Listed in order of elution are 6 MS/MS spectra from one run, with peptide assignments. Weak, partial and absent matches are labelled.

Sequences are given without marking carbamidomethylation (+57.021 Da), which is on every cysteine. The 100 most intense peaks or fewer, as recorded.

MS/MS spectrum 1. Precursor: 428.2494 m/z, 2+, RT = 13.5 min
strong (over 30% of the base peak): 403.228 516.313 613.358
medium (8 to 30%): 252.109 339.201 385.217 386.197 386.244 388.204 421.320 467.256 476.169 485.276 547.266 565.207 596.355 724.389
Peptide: IEPIQQK
Probability correct: 70%
Peak assignments:
613.358: y5
516.313: y4
403.228: y3
385.217: y3-H2O
386.197: y3-NH3
724.389: y6-H2O
339.201: internal PIQ

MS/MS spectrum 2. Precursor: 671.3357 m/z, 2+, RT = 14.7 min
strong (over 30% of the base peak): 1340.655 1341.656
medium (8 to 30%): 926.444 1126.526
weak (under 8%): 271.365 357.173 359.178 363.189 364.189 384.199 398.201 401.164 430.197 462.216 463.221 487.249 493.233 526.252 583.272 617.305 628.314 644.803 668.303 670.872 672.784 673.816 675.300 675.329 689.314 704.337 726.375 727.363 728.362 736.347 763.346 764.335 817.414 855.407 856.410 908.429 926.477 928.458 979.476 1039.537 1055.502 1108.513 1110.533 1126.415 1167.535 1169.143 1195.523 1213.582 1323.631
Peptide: none found

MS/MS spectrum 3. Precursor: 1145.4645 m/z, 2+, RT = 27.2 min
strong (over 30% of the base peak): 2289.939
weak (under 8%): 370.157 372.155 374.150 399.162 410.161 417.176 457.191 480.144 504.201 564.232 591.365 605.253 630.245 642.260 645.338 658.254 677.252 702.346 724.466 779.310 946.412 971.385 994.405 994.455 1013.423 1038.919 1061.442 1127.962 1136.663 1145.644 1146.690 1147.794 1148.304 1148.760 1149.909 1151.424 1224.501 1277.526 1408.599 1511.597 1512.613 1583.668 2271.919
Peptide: TNSNSTSSSFSEDEDGNELNR
Probability correct: 60%
Peak assignments:
2289.939: prec
1013.423: b10
504.201: b5
399.162: b4-H2O
605.253: b6
417.176: b4
702.346: y6
946.412: y8
645.338: y5
779.310: b8
1061.442: y9
1511.597: y13
1512.613: y13 M+1
994.405: y18++
1277.526: y11

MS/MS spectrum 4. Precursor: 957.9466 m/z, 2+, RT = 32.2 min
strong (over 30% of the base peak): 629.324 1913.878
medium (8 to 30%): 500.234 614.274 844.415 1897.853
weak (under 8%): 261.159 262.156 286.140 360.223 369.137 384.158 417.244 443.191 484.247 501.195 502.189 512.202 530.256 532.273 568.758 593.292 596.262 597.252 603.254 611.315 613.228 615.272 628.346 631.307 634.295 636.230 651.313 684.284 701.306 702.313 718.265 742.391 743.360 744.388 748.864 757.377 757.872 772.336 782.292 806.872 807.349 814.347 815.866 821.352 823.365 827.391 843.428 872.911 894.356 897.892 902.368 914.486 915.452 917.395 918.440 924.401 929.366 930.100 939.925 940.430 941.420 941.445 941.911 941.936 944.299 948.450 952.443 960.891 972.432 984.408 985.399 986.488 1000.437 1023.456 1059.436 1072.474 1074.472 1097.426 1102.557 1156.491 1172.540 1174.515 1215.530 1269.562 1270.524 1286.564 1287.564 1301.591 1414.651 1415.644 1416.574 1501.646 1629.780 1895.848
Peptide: not identified
Seems to contain ions of: DGLDVNSNNAATNPNGVNK, 2+, precursor 957.45. Ions: b3 286.140, y3 360.223, y4 417.244, b5 500.234, b6 614.274, y6 628.346, b7 701.306, y8 843.428, b10 1000.437, b13 1286.564

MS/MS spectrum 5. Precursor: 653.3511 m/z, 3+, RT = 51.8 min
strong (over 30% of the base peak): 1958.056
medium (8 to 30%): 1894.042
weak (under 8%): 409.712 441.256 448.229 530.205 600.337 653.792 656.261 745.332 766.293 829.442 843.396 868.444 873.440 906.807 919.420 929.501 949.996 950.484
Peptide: no peptide assigned

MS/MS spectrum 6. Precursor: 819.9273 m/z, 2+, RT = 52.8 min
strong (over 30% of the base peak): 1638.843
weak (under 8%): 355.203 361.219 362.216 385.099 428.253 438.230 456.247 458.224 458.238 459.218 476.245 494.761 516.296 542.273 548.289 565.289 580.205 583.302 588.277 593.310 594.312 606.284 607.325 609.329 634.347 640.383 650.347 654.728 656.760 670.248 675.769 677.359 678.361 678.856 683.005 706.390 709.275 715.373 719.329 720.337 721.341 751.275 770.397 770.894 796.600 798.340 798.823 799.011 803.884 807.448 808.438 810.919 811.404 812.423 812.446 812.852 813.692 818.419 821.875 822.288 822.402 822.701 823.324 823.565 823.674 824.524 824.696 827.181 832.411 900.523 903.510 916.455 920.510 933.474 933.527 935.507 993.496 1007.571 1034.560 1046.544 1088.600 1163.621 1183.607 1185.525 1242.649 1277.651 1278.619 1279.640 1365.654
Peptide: no reliable match
Seems to contain ions of: VGEGIHLTLNENSVR, 2+, precursor 819.43. Ions: y3 361.219, b5 456.247, b7 706.390, b10 1034.560, b12 1277.651

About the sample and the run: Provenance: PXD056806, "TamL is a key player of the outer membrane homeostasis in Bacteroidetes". Sample organism: Flavobacterium johnsoniae. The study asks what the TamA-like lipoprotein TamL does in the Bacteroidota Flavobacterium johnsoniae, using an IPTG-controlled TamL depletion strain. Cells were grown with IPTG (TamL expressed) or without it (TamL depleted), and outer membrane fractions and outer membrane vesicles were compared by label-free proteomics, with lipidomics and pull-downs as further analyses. Protein digestion was performed with trypsin. Acquisition was done on timsTOF Pro.